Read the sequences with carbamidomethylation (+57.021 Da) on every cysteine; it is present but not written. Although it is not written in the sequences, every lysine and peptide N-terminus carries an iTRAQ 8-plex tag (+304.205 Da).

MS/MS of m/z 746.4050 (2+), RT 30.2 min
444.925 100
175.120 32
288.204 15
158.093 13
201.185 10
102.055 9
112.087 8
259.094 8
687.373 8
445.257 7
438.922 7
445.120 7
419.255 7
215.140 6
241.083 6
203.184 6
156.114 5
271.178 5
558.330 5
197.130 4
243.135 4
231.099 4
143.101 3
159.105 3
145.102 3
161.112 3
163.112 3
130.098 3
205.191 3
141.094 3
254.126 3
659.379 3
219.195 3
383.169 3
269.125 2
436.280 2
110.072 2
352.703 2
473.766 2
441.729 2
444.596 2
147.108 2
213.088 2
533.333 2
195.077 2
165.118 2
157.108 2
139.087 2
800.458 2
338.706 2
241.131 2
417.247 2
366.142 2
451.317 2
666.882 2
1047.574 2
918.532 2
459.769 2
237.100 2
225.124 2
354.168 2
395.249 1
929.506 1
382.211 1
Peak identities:
175.120	y1
288.204	y2
417.247	y3
419.255	b1
473.766	b5^2+
157.108	y1-H2O
158.093	y1-NH3
271.178	y2-NH3
558.330	b2-NH3
687.373	b3-NH3
800.458	b4-NH3
929.506	b5-NH3
102.055	imm E
112.087	imm R-NH3
Peptide call: NRELEEELR
Probability correct: 0.99
Modified residues: only the fixed ones
Theoretical neutral mass: 1490.7996 Da
Precursor error: -2.8 ppm
Intensity explained: 30%
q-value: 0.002
Protein: C-Jun-amino-terminal kinase-interacting protein 4 (Spag9, A0A0G2K6E8)
Protein positions: 470-478
Measured neutral mass: 1490.795 Da

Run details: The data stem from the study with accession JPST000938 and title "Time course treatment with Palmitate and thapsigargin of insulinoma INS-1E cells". The material is from Rattus rattus. Conditions of this sample: material: INS-1E insulinoma cells; strain: INS-1E. The digesting enzyme was trypsin. These are HCD spectra acquired on LTQ Orbitrap Velos.